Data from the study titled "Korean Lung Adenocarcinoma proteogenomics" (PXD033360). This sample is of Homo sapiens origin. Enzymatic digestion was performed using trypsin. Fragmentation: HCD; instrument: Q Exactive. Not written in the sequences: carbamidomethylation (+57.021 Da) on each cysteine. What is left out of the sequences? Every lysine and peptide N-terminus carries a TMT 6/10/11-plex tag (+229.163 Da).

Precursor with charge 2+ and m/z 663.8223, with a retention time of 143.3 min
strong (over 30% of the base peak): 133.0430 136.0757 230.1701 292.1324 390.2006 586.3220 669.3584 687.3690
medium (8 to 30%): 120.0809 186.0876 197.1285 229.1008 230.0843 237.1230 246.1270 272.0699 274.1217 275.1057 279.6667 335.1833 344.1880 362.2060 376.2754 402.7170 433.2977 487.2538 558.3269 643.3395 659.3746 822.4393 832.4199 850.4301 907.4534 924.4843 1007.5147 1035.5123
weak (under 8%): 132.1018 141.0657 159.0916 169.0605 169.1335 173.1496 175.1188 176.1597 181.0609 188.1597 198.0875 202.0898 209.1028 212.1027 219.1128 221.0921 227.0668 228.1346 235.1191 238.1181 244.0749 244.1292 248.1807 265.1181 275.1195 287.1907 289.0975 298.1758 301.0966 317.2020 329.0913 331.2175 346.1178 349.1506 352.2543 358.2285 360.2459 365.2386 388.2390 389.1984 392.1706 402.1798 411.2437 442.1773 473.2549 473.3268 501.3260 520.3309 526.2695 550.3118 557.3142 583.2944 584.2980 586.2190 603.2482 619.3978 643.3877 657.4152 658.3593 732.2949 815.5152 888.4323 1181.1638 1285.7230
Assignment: CPVTYGQCL (99%)
Modified residues: only the fixed ones
Formula: C54[13C]4H92N13[15N]O17S2
Calculated monoisotopic mass: 1325.6311 Da
Matched intensity: 68%
Source protein: Antileukoproteinase (SLPI, P03973)
Protein positions: 89-97
Species: Homo sapiens
Specificity: one end was not made by the enzyme
Assigned peaks: y1 (132.10) | C(cam) immonium (133.04) | Y immonium (136.08) | PV-CO internal (169.13) | GQ internal (186.09) | PV internal (197.13) | YG internal (221.09) | whole tag (230.17) | TY-CO internal (237.12) | TY internal (265.12) | y2-H2O (274.12) | QC internal (289.10) | y2 (292.13) | PVT internal (298.18) | GQC internal (346.12) | YGQ internal (349.15) | a1 (362.21) | b1 (390.20) | y3-H2O (402.18) | b2 (487.25) | a3 (558.33) | b3 (586.32) | a4 (659.37) | b4-H2O (669.36) | b4 (687.37) | a5 (822.44) | b5-H2O (832.42) | b5 (850.43) | b6 (907.45) | a7 (1007.51) | b7 (1035.51)